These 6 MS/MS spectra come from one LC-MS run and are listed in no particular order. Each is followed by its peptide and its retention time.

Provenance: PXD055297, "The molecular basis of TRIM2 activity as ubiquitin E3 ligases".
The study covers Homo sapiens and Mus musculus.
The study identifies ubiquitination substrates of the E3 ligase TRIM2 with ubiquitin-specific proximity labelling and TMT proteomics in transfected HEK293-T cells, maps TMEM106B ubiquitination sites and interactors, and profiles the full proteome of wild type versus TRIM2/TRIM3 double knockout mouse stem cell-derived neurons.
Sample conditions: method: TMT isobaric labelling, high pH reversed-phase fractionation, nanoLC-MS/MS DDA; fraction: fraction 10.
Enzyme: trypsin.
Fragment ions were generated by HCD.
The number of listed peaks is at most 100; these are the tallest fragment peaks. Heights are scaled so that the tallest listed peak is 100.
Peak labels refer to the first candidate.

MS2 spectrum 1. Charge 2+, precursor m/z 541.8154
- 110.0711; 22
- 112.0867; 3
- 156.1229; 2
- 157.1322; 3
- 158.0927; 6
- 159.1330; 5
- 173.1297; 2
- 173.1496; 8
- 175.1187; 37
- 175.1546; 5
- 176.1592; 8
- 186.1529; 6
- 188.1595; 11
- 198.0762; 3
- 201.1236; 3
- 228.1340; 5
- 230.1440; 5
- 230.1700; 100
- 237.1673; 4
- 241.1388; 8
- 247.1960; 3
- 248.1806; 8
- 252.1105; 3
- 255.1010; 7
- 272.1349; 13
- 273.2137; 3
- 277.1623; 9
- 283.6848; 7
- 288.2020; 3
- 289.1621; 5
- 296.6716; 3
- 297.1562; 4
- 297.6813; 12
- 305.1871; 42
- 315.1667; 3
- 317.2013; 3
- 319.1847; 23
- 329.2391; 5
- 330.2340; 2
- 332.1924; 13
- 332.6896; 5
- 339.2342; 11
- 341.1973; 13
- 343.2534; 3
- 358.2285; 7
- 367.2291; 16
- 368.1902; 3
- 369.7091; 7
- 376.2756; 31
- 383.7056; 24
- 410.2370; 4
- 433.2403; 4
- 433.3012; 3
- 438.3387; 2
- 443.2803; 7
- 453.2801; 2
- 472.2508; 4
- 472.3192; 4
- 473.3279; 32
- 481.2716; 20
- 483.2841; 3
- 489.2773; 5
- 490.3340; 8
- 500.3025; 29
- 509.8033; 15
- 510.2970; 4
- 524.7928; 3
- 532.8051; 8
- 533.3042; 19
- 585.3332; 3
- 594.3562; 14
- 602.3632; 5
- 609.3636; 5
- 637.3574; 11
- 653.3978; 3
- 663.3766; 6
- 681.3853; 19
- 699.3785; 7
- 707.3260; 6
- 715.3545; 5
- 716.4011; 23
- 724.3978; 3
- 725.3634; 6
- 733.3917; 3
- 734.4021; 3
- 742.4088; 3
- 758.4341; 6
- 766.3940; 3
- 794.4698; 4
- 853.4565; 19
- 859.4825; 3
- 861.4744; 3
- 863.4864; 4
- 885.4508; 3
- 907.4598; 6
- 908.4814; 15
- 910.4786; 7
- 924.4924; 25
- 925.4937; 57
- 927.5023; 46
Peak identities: {"y1": 175.1187, "y2": 289.1621, "y4": 489.2773, "y5": 602.3632, "y6": 716.4011, "b1": 367.2291, "b2": 481.2716, "b3": 594.3562, "b4": 681.3853, "b4++": 341.1973, "b5": 794.4698, "y1-NH3": 158.0927, "y2-NH3": 272.1349, "y4-NH3": 472.2508, "y5-NH3": 585.3332, "y6-NH3": 699.3785, "b4-H2O": 663.3766, "b4-H2O++": 332.1924, "a1": 339.2342, "a2": 453.2801, "parent-NH3++": 533.3042, "int NLS-H2O": 297.1562, "int NLS": 315.1667, "immonium H": 110.0711, "immonium R-NH3": 112.0867, "whole tag": 230.1700}
Candidates, best first:
- [+229.1629]-HNLSLNR	secure
RT: 21.0 min

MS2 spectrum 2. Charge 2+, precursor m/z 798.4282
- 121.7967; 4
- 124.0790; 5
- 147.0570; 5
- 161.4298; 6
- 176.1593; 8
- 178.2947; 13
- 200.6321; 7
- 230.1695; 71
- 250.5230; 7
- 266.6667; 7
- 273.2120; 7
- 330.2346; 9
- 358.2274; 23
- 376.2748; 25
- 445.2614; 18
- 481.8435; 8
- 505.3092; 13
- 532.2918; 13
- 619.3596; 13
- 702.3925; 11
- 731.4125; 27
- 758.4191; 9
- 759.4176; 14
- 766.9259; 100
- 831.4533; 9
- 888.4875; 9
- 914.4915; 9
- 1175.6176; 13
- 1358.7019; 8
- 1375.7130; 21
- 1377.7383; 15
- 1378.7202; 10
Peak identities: {"y1": 376.2748, "y3": 619.3596, "b1": 358.2274, "b2": 445.2614, "b3": 532.2918, "b5": 759.4176, "y4-CH4SO": 702.3925, "a1": 330.2346, "whole tag": 230.1695}
Candidates, best first:
- [+229.1629]-QSSINAM[+15.9949]NEK[+229.1629]	secure
RT: 22.8 min

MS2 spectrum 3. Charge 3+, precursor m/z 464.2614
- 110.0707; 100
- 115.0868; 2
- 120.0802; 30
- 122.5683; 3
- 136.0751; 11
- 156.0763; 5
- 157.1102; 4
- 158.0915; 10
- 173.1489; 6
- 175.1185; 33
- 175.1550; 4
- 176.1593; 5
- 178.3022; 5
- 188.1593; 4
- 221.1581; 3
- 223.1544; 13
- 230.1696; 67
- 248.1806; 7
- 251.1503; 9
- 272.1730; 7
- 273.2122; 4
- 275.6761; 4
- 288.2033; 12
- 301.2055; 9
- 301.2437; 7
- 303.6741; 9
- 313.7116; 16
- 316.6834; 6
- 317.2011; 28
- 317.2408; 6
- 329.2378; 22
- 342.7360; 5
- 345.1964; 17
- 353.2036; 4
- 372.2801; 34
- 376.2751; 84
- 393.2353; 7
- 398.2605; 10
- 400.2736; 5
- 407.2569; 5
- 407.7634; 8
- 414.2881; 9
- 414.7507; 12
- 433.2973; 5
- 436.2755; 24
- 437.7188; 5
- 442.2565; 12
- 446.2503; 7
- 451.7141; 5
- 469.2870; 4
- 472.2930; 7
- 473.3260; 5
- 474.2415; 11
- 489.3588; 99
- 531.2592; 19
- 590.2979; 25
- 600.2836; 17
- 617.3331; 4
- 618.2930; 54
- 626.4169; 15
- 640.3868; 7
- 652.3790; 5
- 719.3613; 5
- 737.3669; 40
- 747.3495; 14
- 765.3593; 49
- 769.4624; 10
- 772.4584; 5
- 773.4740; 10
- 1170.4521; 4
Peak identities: {"y1": 376.2751, "y2": 489.3588, "y3": 626.4169, "y3++": 313.7116, "b1": 345.1964, "b2": 474.2415, "b3": 531.2592, "b4": 618.2930, "b5": 765.3593, "b6++": 451.7141, "b4-H2O": 600.2836, "b5-H2O": 747.3495, "a1": 317.2011, "a4": 590.2979, "a5": 737.3669, "int HL-CO": 223.1544, "int HL": 251.1503, "immonium H": 110.0707, "immonium F": 120.0802, "whole tag": 230.1696}
Candidates, best first:
- [+229.1629]-DEGSFHLK[+229.1629]	secure
RT: 42.1 min

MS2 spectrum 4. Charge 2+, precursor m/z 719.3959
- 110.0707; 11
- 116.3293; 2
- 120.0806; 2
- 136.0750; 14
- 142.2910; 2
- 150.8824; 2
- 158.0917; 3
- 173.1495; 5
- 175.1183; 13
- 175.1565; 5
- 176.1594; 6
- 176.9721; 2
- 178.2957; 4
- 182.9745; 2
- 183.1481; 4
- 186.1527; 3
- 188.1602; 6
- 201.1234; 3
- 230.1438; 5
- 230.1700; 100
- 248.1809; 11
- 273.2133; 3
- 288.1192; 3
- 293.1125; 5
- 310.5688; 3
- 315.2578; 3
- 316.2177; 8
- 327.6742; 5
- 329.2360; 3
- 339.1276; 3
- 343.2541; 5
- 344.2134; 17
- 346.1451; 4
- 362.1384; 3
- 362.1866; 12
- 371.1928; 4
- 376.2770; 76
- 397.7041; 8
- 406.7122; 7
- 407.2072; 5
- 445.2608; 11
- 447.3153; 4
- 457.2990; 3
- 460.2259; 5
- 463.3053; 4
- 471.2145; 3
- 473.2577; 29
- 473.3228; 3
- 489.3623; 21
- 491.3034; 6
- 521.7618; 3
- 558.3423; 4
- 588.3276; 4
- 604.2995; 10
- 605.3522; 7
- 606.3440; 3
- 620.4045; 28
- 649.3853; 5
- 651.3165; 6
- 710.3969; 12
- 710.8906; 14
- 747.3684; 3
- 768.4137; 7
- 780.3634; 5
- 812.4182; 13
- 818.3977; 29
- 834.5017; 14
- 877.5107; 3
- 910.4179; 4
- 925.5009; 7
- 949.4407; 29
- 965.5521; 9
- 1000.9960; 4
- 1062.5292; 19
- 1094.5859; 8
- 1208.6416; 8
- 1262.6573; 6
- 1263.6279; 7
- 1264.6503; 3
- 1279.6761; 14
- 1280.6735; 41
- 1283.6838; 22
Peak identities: {"y1": 376.2770, "y2": 489.3623, "y3": 620.4045, "y5": 834.5017, "y6": 965.5521, "y7": 1094.5859, "b1": 344.2134, "b2": 473.2577, "b3": 604.2995, "b5": 818.3977, "b6": 949.4407, "b7": 1062.5292, "a1": 316.2177, "a2": 445.2608, "parent-H2O++": 710.3969, "parent-NH3++": 710.8906, "int MDV": 346.1451, "whole tag": 230.1700}
Candidates, best first:
- [+229.1629]-NEMDVMIK[+229.1629]	secure
Probably co-isolated: [+229.1629]-HSEASAIVEYAYNDK[+229.1629], 3+, precursor 719.04. Ions: y2 491.3034, y3 605.3522, y4 768.4137, b6 812.4182, b7 925.5009
RT: 59.8 min

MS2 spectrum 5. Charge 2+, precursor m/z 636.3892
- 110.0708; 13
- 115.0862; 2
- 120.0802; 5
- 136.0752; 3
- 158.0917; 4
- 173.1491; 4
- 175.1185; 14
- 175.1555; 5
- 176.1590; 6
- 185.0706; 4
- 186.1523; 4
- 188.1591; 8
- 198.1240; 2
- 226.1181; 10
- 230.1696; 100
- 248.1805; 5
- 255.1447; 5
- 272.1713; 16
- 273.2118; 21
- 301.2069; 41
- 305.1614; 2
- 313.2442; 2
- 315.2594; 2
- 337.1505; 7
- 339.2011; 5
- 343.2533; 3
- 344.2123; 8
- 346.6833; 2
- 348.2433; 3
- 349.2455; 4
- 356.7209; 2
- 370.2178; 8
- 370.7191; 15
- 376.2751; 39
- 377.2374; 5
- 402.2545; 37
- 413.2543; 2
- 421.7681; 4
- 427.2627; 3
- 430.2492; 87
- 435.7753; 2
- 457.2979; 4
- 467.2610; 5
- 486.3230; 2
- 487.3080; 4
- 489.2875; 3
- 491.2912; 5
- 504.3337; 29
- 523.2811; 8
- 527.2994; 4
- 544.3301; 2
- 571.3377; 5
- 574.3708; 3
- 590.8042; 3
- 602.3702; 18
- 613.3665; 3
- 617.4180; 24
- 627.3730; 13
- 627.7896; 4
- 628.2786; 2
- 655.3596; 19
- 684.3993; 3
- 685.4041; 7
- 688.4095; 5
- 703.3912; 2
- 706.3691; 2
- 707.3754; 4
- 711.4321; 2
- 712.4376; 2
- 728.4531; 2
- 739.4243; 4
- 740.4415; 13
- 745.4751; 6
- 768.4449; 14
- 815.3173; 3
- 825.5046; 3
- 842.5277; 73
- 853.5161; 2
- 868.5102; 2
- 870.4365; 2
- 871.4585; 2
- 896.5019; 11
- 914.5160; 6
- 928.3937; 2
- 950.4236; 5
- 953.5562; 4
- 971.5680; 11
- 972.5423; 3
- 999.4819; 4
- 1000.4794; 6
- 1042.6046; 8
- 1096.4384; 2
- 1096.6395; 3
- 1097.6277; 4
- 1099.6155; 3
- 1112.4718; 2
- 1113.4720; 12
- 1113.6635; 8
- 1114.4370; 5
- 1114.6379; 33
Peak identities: {"y1": 376.2751, "y2": 504.3337, "y3": 617.4180, "y4": 745.4751, "y5": 842.5277, "y5++": 421.7681, "y6": 971.5680, "b1": 301.2069, "b2": 430.2492, "b3": 527.2994, "b4": 655.3596, "b5": 768.4449, "b6": 896.5019, "y2-H2O": 486.3230, "y2-NH3": 487.3080, "y4-NH3": 728.4531, "y5-NH3": 825.5046, "y5-NH3++": 413.2543, "y6-H2O": 953.5562, "a1": 273.2118, "a2": 402.2545, "a6": 868.5102, "int PQ-CO": 198.1240, "int PQ": 226.1181, "int PQL": 339.2011, "int PQLQ": 467.2610, "whole tag": 230.1696}
Candidates, best first:
- [+229.1629]-AEPQLQK[+229.1629]	secure
RT: 34.8 min

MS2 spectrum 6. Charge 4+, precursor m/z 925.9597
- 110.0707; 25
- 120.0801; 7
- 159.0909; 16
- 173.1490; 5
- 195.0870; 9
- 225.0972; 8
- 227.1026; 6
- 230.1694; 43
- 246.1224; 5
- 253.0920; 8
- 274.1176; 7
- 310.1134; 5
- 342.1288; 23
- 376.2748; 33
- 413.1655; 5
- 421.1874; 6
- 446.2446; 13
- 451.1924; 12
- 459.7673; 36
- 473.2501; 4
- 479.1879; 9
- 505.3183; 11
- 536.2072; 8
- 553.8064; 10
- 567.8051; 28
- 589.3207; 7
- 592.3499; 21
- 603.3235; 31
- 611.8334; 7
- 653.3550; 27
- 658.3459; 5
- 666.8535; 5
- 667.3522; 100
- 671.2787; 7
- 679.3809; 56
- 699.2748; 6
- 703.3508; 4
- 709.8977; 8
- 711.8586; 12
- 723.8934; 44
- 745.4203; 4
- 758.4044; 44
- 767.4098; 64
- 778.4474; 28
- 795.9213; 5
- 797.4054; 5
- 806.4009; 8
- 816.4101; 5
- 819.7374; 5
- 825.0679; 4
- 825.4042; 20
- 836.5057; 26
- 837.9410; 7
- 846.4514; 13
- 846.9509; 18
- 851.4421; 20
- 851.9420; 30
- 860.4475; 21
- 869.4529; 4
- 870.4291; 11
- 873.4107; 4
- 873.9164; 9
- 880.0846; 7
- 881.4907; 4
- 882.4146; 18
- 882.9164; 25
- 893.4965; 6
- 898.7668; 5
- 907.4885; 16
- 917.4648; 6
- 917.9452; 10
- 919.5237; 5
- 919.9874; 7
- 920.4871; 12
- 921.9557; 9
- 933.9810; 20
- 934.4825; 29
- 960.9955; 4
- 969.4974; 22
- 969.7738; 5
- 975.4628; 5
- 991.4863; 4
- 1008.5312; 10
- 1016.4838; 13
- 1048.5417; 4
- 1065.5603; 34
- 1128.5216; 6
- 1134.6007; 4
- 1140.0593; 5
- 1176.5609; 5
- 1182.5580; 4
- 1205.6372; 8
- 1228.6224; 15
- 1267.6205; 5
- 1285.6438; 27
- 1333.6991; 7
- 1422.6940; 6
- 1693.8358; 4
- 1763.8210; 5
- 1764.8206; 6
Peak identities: {"y1": 376.2748, "y2": 505.3183, "y3": 592.3499, "y4": 679.3809, "y5": 778.4474, "y6": 907.4885, "y7": 1008.5312, "y8": 1065.5603, "y9": 1228.6224, "y10": 1285.6438, "y11": 1422.6940, "y11++": 711.8586, "y14": 1763.8210, "y14++": 882.4146, "b2": 446.2446, "b4++": 459.7673, "b6": 1134.6007, "b6++": 567.8051, "b7": 1205.6372, "b7++": 603.3235, "b8": 1333.6991, "b8++": 667.3522, "b9++": 723.8934, "b10++": 767.4098, "b11++": 860.4475, "b12++": 933.9810, "b13++": 969.4974, "b16++": 1140.0593, "b18+++": 825.0679, "y8-NH3": 1048.5417, "y10-H2O": 1267.6205, "y14-H2O++": 873.4107, "b8-H2O++": 658.3459, "b10-H2O++": 758.4044, "b11-H2O++": 851.4421, "b11-NH3++": 851.9420, "b13-NH3++": 960.9955, "int HG": 195.0870, "int DH-CO": 225.0972, "int PE": 227.1026, "int SW-CO": 246.1224, "int DH": 253.0920, "int SW": 274.1176, "int DHG": 310.1134, "int PED": 342.1288, "int APED": 413.1655, "int SWF": 421.1874, "int PEDH": 479.1879, "int PEDHG": 536.2072, "int PEDHGY": 699.2748, "immonium H": 110.0707, "immonium F": 120.0801, "immonium W": 159.0909, "whole tag": 230.1694, "y14++ isotope": 882.9164, "b12++ isotope": 934.4825, "y14 isotope": 1764.8206}
Candidates, best first:
- [+229.1629]-TDK[+229.1629]DSEAQISWFAPEDHGYGTEVSSEK[+229.1629]	secure
RT: 65.8 min